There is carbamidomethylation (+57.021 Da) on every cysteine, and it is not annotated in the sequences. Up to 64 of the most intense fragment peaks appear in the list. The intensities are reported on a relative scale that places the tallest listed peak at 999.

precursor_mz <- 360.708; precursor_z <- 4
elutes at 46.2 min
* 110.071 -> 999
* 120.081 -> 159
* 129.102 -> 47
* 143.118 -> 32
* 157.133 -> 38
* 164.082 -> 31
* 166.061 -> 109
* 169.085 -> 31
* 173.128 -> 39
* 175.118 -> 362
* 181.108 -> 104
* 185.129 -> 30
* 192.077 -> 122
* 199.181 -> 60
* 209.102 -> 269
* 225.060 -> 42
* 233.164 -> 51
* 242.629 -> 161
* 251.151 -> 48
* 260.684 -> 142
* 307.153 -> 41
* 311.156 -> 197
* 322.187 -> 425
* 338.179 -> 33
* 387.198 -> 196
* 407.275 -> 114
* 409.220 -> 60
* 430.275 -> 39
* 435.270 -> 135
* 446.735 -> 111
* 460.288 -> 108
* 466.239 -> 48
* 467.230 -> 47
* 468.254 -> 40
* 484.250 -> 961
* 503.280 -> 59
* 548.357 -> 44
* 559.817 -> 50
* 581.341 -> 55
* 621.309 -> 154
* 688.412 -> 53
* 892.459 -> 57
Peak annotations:
imm(H) 110.071
a2+ 157.133
y1+ 175.118
internal-AH-CO 181.108
b2+ 185.129
internal-AH 209.102
y4++ 242.629
internal-HL 251.151
y5++ 311.156
b3+ 322.187
internal-TVH 338.179
y3+ 387.198
a4+ 407.275
internal-ATVH 409.220
b4+ 435.270
y8++ 446.735
y4-H2O+ 466.239
y4+ 484.250
y9++ 503.280
b5+ 548.357
y10++ 559.817
y5+ 621.309
y8+ 892.459
Top candidate: LAHLIATVHPPDR, 99%
Mods: none
Chemical formula: C65H106N20O17
Theoretical neutral mass: 1438.8045 Da
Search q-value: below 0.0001
Organism: Amycolatopsis mediterranei
Precursor neutral mass: 1438.803 Da
Order not fixed by the main ion series: L1-A2, A6-V8, P11-D12

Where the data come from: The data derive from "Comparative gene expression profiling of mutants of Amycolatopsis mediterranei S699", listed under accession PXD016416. The sample is from Amycolatopsis mediterranei S699. Proteins were cut into peptides with trypsin. Analysis was carried out on Q Exactive.